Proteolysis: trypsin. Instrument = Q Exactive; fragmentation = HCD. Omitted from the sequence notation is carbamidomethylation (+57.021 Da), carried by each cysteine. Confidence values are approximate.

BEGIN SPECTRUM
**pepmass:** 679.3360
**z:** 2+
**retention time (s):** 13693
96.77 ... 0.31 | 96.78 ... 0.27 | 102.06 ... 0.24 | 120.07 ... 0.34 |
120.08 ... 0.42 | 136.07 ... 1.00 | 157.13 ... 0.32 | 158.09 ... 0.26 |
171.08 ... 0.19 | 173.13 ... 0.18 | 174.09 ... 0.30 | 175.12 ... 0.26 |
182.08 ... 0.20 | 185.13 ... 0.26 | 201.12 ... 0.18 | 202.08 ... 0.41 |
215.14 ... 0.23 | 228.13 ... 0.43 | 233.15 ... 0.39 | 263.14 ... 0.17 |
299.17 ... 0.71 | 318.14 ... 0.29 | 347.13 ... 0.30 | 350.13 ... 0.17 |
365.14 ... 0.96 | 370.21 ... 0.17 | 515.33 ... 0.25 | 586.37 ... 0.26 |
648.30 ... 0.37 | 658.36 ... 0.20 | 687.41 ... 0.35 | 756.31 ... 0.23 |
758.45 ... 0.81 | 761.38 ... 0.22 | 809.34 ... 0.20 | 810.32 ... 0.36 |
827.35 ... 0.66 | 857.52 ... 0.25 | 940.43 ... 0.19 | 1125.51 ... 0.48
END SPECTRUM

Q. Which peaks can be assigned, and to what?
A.
102.06 y1-H2O
120.07 y1
136.07 imm. Y
157.13 internal AI-CO
174.09 a2
185.13 internal AI
202.08 b2
215.14 y2-H2O
228.13 internal IN
233.15 y2
299.17 internal AIN
347.13 b3-H2O
350.13 internal DYA
365.14 b3
370.21 internal AINA
756.31 b6
809.34 b7-H2O
810.32 b7-NH3
827.35 b7
940.43 b8
1125.51 b10

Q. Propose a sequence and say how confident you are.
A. NSYIDYAINALT, 99%